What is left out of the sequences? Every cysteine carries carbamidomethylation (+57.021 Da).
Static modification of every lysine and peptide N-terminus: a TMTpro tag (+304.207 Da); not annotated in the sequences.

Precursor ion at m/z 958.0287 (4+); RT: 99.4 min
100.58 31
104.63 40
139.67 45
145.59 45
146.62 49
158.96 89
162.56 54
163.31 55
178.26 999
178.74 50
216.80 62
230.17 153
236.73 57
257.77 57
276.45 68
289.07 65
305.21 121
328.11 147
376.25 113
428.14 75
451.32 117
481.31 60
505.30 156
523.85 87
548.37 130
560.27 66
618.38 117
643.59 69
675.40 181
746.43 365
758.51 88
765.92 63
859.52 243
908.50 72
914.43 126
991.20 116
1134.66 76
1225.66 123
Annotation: tag ion 305.21, internal PDD 328.11, b1 376.25, y1 451.32, b2 505.30, y3^2 523.85, b3 618.38, b4 675.40, b5 746.43, b6 859.52, y11^2 1134.66
Likeliest peptide: AELGALPDDFIDSLEKTDEDKYK (strong)
Modifications: only the fixed ones; Elemental formula: C147[13C]28H278N30[15N]8O55; Theoretical neutral mass: 3828.0827 Da; Mass error: +0.8 ppm; Matched intensity: 37%; Cleavages seen: 9 of 22; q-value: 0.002; Protein: Neurolysin, mitochondrial (Nln, Q91YP2); Residues: 218-240; Neutral mass: 3828.086 Da; Order not fixed by the main ion series: P7-D12, S13-D20, K21-Y22

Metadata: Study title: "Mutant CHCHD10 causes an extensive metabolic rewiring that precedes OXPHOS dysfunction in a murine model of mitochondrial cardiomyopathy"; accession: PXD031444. Organism of origin: Mus musculus. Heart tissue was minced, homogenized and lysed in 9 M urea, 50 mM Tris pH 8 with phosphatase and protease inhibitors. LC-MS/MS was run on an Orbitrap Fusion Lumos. Conditions of this sample: material: heart. Digestion enzyme: trypsin. Data were collected with HCD fragmentation on Orbitrap Fusion Lumos.